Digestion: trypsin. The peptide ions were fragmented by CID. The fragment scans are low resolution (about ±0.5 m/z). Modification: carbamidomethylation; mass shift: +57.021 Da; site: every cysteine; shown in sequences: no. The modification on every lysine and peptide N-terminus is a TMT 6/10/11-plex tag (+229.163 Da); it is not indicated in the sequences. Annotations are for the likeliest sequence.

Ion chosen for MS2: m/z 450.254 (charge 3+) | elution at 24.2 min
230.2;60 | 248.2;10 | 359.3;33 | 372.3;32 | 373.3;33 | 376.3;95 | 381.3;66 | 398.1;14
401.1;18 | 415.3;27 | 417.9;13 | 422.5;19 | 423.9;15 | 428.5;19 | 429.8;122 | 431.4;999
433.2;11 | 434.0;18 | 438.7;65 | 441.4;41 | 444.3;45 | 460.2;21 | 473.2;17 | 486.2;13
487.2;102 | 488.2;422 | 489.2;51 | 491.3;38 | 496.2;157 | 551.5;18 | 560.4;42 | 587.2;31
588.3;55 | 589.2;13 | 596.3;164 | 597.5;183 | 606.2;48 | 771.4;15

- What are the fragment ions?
  376.3: y1+ +K; 491.3: y2+ +D; 606.2: y3+ +D; 431.4: y5++ +VR; 496.2: y6++ +E; 488.2: b2+ +EE; 587.2: b3+ +V; 372.3: b4++ +R; 429.8: b5++ +D; 588.3: y3-H2O+; 460.2: a2+; 444.3: parent-H2O+++; 489.2: b2+ isotope; 589.2: y3-H2O+ isotope

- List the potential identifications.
  #1 EEVRDDK | 0.99

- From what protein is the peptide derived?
  Liprin-alpha 1 (Ppfia1, B8QI33), residues 761 to 767.

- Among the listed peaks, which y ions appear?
  y1, y2, y3, y5 and y6.